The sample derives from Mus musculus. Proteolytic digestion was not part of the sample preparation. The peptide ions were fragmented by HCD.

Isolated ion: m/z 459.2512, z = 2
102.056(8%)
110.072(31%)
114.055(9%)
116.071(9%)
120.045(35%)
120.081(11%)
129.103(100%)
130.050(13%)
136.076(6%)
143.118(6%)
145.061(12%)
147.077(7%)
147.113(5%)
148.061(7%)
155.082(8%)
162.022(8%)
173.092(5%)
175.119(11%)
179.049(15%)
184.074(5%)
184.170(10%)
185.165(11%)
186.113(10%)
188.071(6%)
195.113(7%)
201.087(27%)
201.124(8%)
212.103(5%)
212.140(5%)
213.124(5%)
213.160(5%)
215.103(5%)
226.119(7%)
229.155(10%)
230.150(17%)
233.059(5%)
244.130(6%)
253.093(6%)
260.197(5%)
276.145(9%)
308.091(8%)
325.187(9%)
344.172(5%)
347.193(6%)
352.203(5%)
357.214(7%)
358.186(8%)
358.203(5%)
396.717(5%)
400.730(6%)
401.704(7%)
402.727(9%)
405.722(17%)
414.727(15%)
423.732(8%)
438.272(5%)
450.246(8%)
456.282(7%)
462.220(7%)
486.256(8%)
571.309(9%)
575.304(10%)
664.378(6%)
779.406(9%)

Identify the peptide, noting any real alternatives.
[Acetyl]-ATKIDKEA
Confidence: confident, 99%

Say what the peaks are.
  102.056 Imm-E
  114.055 b1
  201.087 y2-H2O
  215.103 b2
  325.187 b3-H2O
  347.193 y3
  352.203 y6++
  357.214 int. KID
  402.727 y7++
  405.722 b7-H2O++
  414.727 b7++
  438.272 b4-H2O
  450.246 parent-H2O++
  456.282 b4
  462.220 y4
  486.256 int. IDKE
  571.309 b5
  575.304 y5

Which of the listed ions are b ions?
b1, b2, b4, b5 and b7.

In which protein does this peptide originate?
Coactosin-like protein (Cotl1, Q9CQI6), residues 2 to 9.

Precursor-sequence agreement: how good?
The theoretical value, m/z 459.2506, yields a relative error of +1.4 ppm.